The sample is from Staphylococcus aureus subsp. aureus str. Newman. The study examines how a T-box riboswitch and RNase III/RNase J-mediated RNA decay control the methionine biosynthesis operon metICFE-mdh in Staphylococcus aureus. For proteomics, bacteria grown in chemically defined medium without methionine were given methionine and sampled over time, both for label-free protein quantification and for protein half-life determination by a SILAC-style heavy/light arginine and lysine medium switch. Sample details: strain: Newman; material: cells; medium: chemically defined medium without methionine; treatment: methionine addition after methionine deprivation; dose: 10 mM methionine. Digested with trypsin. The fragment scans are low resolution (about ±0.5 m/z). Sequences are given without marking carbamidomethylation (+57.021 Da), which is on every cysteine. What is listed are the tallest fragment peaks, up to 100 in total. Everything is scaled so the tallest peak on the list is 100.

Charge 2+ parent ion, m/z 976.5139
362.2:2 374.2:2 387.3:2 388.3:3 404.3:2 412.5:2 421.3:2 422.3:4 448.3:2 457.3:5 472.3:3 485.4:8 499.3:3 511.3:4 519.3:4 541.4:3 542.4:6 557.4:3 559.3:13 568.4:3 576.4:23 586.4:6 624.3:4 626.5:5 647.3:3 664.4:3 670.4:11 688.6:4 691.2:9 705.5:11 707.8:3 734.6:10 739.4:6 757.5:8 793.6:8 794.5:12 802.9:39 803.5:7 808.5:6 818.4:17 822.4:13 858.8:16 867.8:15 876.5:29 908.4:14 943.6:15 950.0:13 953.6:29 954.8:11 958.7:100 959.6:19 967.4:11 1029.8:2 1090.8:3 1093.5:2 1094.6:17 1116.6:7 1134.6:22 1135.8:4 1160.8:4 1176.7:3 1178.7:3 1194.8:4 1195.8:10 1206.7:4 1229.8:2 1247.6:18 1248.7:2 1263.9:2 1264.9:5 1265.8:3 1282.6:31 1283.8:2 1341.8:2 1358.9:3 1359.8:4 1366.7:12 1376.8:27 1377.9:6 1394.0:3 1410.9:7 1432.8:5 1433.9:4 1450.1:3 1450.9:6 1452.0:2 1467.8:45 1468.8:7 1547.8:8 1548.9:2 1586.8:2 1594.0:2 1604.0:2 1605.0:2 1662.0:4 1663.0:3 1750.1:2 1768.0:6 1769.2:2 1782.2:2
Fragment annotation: 387.3 is y(3)-H2O, 388.3 is y(3)-NH3, 457.3 is a(4), 485.4 is b(4), 519.3 is y(4), 542.4 is b(5), 559.3 is y(5)-NH3, 576.4 is y(5), 670.4 is b(6), 705.5 is y(6), 734.6 is y(13)(2+), 739.4 is b(7)-H2O, 757.5 is b(7), 802.9 is y(14)(2+), 818.4 is y(7), 876.5 is y(15)(2+), 953.6 is b(9)-H2O, 954.8 is b(9)-H2O isotope, 967.4 is prec-H2O(2+), 1094.6 is y(9), 1116.6 is b(10)-H2O, 1134.6 is b(10), 1135.8 is b(10) isotope, 1178.7 is y(10)-NH3, 1195.8 is y(10), 1229.8 is b(11)-H2O, 1247.6 is b(11), 1248.7 is b(11) isotope, 1282.6 is y(11), 1283.8 is y(11) isotope, 1376.8 is b(12), 1377.9 is b(12) isotope, 1410.9 is y(12), 1467.8 is y(13), 1468.8 is y(13) isotope, 1547.8 is b(14), 1548.9 is b(14) isotope, 1586.8 is y(14)-H2O, 1605.0 is y(14)
Best match: LSFHGQSTIYLEGNNK(+8.01)K(+8.01)
Est. probability: 99%
Mods: a heavy SILAC label on K16 and a heavy SILAC label on K17 | Matched intensity: 54% | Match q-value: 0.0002 | Neutral mass: 1951.013 Da | Stretches of unproven order: L1-S2, I9-Y10, N15-K17